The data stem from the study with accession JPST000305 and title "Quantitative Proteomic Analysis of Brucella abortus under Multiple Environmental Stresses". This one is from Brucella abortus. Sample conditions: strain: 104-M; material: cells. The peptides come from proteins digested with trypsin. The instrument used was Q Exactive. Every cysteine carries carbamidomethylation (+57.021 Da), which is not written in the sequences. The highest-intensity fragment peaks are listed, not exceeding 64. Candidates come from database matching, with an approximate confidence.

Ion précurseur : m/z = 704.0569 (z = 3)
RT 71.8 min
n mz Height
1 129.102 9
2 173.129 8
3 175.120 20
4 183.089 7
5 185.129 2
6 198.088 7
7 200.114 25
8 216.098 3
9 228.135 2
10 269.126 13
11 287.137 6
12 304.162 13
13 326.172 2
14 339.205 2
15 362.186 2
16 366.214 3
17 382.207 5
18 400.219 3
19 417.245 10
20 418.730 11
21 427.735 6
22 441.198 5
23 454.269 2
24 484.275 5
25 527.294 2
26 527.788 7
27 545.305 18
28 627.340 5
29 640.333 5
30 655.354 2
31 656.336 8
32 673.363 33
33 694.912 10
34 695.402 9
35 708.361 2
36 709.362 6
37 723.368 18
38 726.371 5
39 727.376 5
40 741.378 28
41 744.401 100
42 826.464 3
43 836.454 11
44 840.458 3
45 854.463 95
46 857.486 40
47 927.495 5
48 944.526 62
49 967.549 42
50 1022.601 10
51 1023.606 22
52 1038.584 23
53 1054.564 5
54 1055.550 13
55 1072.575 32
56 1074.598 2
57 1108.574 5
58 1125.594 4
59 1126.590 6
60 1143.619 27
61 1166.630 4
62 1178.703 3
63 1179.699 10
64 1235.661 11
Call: KPEVDATLIAQSIAQQLER, probability 99%
PTMs: none
Calculated monoisotopic mass: 2109.1430 Da
Mass error: +2.8 ppm
Share of listed intensity explained: 82%
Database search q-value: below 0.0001
Protein match: Small ribosomal subunit protein uS3 (rpsC, Q57CR4)
Protein positions: 108-126
Protein's organism: Brucella abortus
Observed mass: 2109.149 Da
Peak identities:
175.12  y1
185.13  internal-IA
198.09  internal-QS-H2O
216.10  internal-QS
287.14  y2-NH3
304.16  y2
326.17  internal-PEV
362.19  b7-H2O²⁺
400.22  y3-NH3
417.25  y3
418.73  b8-H2O²⁺
427.74  b8²⁺
441.20  internal-PEVD
454.27  b4
484.28  b9²⁺
527.29  y4-H2O
527.79  y9-H2O²⁺
545.31  y4
627.34  b12²⁺
640.33  b6
655.35  y5-H2O
656.34  y5-NH3
673.36  y5
723.37  b7-H2O
727.38  y6-NH3
741.38  b7
744.40  y6
826.46  a8
836.45  b8-H2O
840.46  y7-NH3
854.46  b8
857.49  y7
927.50  y8-NH3
944.53  y8
967.55  b9
1038.58  b10
1054.56  y9-H2O
1055.55  y9-NH3
1072.58  y9
1125.59  y10-H2O
1126.59  y10-NH3
1143.62  y10
1235.66  b12-H2O